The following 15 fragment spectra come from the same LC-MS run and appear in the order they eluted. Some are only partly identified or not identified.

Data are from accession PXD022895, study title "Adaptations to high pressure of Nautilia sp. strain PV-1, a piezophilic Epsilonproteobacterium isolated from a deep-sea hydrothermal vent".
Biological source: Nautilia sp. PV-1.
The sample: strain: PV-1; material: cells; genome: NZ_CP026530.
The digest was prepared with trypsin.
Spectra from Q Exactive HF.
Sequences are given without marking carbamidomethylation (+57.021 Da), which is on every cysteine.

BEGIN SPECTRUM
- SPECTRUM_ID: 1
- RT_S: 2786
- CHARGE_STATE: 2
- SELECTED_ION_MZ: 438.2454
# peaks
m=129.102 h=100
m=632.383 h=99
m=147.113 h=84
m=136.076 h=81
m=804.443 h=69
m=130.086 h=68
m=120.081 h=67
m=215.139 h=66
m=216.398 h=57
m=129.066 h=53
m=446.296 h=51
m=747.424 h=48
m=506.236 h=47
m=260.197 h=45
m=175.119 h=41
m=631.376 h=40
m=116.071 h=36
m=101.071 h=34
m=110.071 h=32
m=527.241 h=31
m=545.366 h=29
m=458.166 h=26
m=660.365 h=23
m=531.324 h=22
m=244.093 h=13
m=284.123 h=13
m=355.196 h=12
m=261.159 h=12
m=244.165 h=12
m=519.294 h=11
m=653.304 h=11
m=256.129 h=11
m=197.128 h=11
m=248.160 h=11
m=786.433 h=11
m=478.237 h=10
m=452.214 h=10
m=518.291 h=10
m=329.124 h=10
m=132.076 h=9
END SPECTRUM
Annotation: 147.113 is y1, 260.197 is y2, 446.296 is y4, 545.366 is y5, 747.424 is y7, 804.443 is y8, 129.066 is b2, 244.093 is b3, 129.102 is y1-H2O, 130.086 is y1-NH3, 215.139 is y4-NH3 2+, 786.433 is y8-H2O, 101.071 is a2
Sequence: AGDSVSVIK
Estimated probability: 98%
Other possibilities: none found
Backbone bonds with an ion: 7 of 8
Source protein: PhnA protein (NAMH_0937, B9L9N1)

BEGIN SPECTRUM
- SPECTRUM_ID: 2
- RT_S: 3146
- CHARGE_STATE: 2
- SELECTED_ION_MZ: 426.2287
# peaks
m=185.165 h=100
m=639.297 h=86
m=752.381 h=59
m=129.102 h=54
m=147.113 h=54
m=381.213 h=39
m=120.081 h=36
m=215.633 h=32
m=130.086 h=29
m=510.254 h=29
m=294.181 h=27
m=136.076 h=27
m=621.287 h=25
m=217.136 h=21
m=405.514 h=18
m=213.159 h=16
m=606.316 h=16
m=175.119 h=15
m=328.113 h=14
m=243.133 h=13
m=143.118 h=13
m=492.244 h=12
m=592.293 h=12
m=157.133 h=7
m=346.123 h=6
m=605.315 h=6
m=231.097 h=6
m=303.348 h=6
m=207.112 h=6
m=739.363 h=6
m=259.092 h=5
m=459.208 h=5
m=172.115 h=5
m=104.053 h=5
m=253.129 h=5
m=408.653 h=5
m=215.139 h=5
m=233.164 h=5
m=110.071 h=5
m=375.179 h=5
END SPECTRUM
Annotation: 147.113 is y1, 294.181 is y2, 381.213 is y3, 510.254 is y4, 639.297 is y5, 752.381 is y6, 213.159 is b2, 129.102 is y1-H2O, 130.086 is y1-NH3, 492.244 is y4-H2O, 621.287 is y5-H2O, 185.165 is a2, 215.139 is LE-CO internal, 231.097 is EE-CO internal, 243.133 is LE internal, 259.092 is EE internal, 328.113 is EES-H2O internal, 346.123 is EES internal, 459.208 is LEES internal, 120.081 is imm. F
Sequence: VLEESFK
Estimated probability: 99%
Other possibilities: none found
Backbone bonds with an ion: 6 of 6
Source protein: Thiamine-phosphate pyrophosphorylase (NAMH_0074, B9L7A7)

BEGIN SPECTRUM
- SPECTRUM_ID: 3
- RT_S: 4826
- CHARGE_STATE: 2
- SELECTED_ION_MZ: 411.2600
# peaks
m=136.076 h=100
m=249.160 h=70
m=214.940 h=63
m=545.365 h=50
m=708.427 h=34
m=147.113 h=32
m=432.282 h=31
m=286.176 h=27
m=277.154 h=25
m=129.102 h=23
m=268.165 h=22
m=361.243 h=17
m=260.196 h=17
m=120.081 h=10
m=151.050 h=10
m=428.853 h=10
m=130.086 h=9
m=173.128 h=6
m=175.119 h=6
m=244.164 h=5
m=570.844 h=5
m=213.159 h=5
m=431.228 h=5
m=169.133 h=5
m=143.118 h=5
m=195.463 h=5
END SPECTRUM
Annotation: 147.113 is y1, 260.196 is y2, 545.365 is y5, 708.427 is y6, 277.154 is b2, 129.102 is y1-H2O, 130.086 is y1-NH3, 249.160 is a2, 268.165 is TLA-H2O internal, 286.176 is TLA internal, 136.076 is imm. Y
Sequence: LYTLALK
Estimated probability: 70%
Other possibilities: none found

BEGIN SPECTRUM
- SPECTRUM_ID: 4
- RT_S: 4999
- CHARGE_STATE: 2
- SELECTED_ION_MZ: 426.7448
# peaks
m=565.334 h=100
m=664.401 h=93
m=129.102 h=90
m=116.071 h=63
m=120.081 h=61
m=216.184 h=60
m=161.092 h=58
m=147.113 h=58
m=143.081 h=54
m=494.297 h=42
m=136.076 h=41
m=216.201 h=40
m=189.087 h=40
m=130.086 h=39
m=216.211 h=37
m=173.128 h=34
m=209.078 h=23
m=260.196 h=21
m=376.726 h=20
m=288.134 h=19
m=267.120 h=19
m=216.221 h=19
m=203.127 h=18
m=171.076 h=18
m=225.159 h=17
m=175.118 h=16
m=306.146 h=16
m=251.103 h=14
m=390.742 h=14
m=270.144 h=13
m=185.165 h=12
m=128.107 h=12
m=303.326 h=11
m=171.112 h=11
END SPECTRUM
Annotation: 147.113 is y1, 260.196 is y2, 494.297 is y4, 565.334 is y5, 664.401 is y6, 189.087 is b2, 129.102 is y1-H2O, 130.086 is y1-NH3, 171.076 is b2-H2O, 270.144 is b3-H2O, 161.092 is a2, 171.112 is VA internal, 288.134 is ASF-H2O internal, 306.146 is ASF internal, 120.081 is imm. F
Sequence: STVASFLK
Estimated probability: 90%
Other possibilities: none found
Backbone bonds with an ion: 5 of 7
Source protein: Dephospho-CoA kinase (coaE, B9L767)

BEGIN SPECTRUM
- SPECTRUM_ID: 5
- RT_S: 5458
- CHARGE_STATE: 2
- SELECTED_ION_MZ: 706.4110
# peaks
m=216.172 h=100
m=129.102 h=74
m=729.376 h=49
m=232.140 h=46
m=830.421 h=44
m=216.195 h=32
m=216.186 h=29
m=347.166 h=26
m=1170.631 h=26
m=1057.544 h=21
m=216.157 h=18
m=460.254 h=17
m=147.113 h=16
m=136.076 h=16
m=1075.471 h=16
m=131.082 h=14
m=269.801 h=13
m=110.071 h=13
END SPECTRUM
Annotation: 147.113 is y1, 729.376 is y6, 830.421 is y7, 1057.544 is y9, 1170.631 is y10, 129.102 is y1-H2O
Sequence: KIINITPQDLEK
Estimated probability: 90%
Other possibilities: none found
Backbone bonds with an ion: 5 of 11
Source protein: CvpA family protein (cvpA, B9L9J1)

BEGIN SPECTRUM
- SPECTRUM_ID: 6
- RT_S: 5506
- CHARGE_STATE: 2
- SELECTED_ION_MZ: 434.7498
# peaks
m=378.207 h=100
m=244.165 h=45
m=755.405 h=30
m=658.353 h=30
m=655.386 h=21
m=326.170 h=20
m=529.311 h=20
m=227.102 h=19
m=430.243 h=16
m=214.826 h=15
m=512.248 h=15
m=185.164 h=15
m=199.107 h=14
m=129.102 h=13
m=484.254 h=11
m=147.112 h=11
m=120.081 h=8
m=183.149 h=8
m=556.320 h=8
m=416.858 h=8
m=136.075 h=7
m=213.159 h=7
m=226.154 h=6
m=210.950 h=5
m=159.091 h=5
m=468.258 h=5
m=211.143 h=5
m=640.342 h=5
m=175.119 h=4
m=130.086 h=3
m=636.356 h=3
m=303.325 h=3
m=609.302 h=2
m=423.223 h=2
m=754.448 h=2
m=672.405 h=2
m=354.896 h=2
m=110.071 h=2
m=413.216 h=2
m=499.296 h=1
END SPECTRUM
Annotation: 147.112 is y1, 244.165 is y2, 430.243 is y3, 529.311 is y4, 658.353 is y5, 755.405 is y6, 378.207 is y6 2+, 211.143 is b2, 129.102 is y1-H2O, 130.086 is y1-NH3, 226.154 is y2-H2O, 413.216 is y3-NH3, 640.342 is y5-H2O, 183.149 is a2, 199.107 is PE-CO internal, 227.102 is PE internal, 326.170 is PEV internal, 512.248 is PEVW internal, 609.302 is PEVWP internal, 159.091 is imm. W
Sequence: LPEVWPK
Estimated probability: 99%
Other possibilities: none found
Backbone bonds with an ion: 6 of 6
Source protein: Extracellular solute-binding protein, family 3 (NAMH_0588, B9L8P6)

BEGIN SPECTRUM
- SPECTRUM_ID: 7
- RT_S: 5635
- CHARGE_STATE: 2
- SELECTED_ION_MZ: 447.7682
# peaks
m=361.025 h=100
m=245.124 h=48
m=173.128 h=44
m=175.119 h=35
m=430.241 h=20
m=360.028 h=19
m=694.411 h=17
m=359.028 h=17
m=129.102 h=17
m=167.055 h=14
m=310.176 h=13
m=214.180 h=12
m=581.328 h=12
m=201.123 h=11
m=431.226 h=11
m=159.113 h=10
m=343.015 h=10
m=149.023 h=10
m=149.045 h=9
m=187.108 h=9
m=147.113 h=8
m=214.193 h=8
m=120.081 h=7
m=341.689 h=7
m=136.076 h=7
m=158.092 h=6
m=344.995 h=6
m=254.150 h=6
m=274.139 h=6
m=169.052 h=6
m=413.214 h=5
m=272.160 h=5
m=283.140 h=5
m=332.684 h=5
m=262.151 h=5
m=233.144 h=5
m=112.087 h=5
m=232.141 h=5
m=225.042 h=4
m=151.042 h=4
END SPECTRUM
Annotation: 147.113 is y1, 310.176 is y2, 581.328 is y5, 694.411 is y6, 201.123 is b2, 129.102 is y1-H2O, 173.128 is a2, 254.150 is IAS-H2O internal, 272.160 is IAS internal, 136.076 is imm. Y
Sequence: SLIASIYK
Estimated probability: 70%
Other possibilities: none found

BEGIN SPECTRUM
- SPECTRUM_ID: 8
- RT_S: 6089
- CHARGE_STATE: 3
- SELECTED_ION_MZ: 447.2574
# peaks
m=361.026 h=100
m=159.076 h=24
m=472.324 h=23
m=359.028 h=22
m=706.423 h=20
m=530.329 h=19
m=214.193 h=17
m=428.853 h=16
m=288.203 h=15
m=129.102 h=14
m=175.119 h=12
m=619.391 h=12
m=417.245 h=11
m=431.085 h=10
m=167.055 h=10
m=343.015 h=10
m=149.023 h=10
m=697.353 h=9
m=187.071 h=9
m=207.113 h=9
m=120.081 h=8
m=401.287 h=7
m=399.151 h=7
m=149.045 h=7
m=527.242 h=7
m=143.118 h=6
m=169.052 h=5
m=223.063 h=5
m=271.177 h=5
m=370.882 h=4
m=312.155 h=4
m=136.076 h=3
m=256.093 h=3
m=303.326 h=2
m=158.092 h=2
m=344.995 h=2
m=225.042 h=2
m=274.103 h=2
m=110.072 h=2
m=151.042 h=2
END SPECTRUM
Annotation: 175.119 is y1, 288.203 is y2, 417.245 is y3, 530.329 is y4, 697.353 is b7, 158.092 is y1-NH3, 271.177 is y2-NH3, 143.118 is a2
Sequence: GIKPGEDILELR
Estimated probability: 90%
Other possibilities: none found
Backbone bonds with an ion: 5 of 11
Source protein: Fumarate reductase iron-sulfur subunit (NAMH_1124, B9LA63)

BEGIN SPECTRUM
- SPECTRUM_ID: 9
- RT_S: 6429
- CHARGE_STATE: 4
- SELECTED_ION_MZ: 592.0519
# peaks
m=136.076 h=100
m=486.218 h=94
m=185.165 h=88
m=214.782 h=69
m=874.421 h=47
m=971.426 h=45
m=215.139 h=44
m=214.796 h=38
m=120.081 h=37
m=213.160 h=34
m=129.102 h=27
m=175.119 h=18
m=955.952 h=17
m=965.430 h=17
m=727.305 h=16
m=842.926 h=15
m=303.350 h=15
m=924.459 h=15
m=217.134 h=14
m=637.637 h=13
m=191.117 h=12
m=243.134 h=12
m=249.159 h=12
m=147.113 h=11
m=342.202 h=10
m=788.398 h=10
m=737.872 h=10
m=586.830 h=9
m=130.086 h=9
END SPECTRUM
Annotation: 175.119 is y1, 737.872 is y13 2+, 788.398 is y14 2+, 874.421 is y16 2+, 955.952 is y17 2+, 637.637 is y17 3+, 213.160 is b2, 342.202 is b3, 185.165 is a2, 215.139 is EL-CO internal, 243.134 is EL internal, 120.081 is imm. F, 136.076 is imm. Y
Sequence: LVELYGDTGFHAEM[Oxidation]GAEIIKR
Estimated probability: 90%
Other possibilities: none found
Backbone bonds with an ion: 7 of 20
Source protein: DNA-directed RNA polymerase subunit beta' (rpoC, B9L7J7)

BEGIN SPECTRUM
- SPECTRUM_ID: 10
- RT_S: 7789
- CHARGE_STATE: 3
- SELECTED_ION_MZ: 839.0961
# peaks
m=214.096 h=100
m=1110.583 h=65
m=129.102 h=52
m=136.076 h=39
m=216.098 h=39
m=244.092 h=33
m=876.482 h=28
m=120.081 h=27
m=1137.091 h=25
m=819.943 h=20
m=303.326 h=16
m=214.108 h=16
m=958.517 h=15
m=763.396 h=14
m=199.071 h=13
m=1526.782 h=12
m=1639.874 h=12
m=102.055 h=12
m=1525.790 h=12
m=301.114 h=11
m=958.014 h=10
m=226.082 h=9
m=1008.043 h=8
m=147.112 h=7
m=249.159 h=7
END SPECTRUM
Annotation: none made
Sequence: unassigned

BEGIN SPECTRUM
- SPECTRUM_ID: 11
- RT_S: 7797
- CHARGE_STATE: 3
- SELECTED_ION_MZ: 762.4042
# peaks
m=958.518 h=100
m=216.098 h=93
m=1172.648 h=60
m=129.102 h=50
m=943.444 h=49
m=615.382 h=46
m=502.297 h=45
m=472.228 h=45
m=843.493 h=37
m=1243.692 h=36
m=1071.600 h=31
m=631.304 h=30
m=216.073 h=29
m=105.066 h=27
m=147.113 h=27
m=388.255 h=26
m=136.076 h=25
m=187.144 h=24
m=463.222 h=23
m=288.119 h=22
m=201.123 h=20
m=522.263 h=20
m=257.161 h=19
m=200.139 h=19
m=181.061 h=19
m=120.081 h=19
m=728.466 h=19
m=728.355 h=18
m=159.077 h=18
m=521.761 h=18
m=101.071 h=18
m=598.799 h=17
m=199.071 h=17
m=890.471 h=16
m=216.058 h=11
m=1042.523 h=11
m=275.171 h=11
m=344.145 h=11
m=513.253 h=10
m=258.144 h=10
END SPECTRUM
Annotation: none made
Sequence: no peptide assigned

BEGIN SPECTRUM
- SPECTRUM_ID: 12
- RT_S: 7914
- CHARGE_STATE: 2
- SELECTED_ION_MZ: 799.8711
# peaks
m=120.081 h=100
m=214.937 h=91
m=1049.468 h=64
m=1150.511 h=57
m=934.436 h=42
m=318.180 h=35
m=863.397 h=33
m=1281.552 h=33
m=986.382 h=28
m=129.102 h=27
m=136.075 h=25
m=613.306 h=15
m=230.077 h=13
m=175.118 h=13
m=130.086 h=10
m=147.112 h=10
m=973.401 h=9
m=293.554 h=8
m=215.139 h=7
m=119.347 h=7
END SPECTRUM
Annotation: 175.118 is y1, 613.306 is y4, 863.397 is y6, 934.436 is y7, 1049.468 is y8, 1150.511 is y9, 1281.552 is y10, 318.180 is b3, 120.081 is imm. F, 136.075 is imm. Y
Sequence: LGFMTDASYFYQR
Estimated probability: 99%
Other possibilities: none found
Backbone bonds with an ion: 7 of 12
Source protein: Tetratricopeptide repeat domain protein (NAMH_1413, B9L617)

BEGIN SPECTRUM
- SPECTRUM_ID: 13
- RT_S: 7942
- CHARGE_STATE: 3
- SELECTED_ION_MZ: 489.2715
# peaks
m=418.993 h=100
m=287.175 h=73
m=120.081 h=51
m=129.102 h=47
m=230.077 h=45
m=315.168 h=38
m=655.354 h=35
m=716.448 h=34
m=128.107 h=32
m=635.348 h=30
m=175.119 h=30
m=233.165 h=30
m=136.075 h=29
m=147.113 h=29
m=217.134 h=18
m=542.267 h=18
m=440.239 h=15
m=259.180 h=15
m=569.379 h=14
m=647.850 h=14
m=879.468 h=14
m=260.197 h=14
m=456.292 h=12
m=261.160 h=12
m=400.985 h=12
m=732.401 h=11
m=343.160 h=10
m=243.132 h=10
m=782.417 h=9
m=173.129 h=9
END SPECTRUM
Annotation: none made
Sequence: no confident match

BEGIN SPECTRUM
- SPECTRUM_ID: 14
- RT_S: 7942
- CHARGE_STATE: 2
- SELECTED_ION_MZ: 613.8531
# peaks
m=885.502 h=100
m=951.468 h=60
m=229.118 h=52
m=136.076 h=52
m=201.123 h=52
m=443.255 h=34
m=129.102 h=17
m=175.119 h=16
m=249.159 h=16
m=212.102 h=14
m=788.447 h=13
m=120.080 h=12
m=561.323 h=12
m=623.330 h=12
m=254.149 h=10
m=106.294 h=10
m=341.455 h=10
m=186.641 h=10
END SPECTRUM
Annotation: 561.323 is y5, 788.447 is y7, 885.502 is y8, 443.255 is y8 2+, 229.118 is b2, 129.102 is y1-H2O, 201.123 is a2, 212.102 is PN internal
Sequence: DLIPNLVESVK
Estimated probability: 90%
Other possibilities: none found
Backbone bonds with an ion: 4 of 10
Source protein: LemA protein (NAMH_1335, B9L5U0)

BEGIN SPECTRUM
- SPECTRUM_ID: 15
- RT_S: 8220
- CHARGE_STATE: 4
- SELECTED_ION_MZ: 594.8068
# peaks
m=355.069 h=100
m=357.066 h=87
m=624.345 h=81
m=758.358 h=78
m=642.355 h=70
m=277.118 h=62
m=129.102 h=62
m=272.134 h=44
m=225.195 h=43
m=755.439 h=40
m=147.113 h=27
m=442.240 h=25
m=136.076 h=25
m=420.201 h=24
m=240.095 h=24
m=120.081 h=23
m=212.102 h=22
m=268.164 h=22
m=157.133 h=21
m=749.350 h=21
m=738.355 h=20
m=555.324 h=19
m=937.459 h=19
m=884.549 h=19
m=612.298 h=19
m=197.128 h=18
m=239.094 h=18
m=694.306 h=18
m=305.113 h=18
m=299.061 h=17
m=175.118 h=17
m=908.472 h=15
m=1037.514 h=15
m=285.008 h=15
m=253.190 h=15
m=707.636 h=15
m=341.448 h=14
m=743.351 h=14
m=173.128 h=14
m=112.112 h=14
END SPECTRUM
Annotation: 147.113 is y1, 908.472 is y7, 1037.514 is y8, 272.134 is b2, 442.240 is b4, 555.324 is b5, 642.355 is b6, 755.439 is b7, 129.102 is y1-H2O, 738.355 is y13-NH3 2+, 624.345 is b6-H2O, 120.081 is imm. F
Sequence: RDGILSLEQAAANEEDEFLKK
Estimated probability: 90%
Other possibilities: none found
Backbone bonds with an ion: 8 of 20
Source protein: Motility protein A-flagellar motor component (NAMH_1162, B9LAA0)